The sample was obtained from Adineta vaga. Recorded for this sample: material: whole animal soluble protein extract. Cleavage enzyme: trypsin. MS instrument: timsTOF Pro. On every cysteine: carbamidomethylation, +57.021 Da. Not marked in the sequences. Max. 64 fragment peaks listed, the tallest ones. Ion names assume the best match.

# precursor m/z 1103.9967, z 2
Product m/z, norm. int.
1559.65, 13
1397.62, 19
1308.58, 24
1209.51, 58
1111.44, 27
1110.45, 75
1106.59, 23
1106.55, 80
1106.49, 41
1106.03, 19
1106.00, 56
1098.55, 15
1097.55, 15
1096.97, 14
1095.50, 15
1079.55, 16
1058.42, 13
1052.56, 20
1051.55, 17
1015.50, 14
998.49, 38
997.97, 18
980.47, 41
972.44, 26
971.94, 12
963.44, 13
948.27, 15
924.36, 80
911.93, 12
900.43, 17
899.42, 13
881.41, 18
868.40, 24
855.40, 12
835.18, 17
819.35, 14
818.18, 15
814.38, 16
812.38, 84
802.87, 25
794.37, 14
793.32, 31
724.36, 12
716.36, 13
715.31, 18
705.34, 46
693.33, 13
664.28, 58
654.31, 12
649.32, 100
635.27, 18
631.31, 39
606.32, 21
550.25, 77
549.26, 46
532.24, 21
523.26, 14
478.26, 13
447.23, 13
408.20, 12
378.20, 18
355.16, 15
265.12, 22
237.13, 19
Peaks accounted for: y5 = 549.26 | y6 = 664.28 | y7 = 793.32 | y8 = 924.36 | y9 = 1110.45 | y10 = 1209.51 | y11 = 1308.58 | y17(2+) = 971.94 | b2 = 265.12 | b3 = 378.20 | b5 = 550.25 | b6 = 649.32 | b7 = 812.38 | b8 = 899.42 | b9 = 998.49 | b10 = 1097.55 | y17-NH3(2+) = 963.44 | b5-H2O = 532.24 | b6-H2O = 631.31 | b7-H2O = 794.37 | b8-H2O = 881.41 | b9-H2O = 980.47 | b10-H2O = 1079.55 | a2 = 237.13 | p-NH3(2+) = 1095.50 | y17(2+) isotope = 972.44 | b10 isotope = 1098.55
ID: TYLGDVYSVVWMEDSDAEK
Match confidence: 0.99
Mods: none; Mass error: +0.6 ppm; Intensity explained: 56%; Measured neutral mass: 2205.979 Da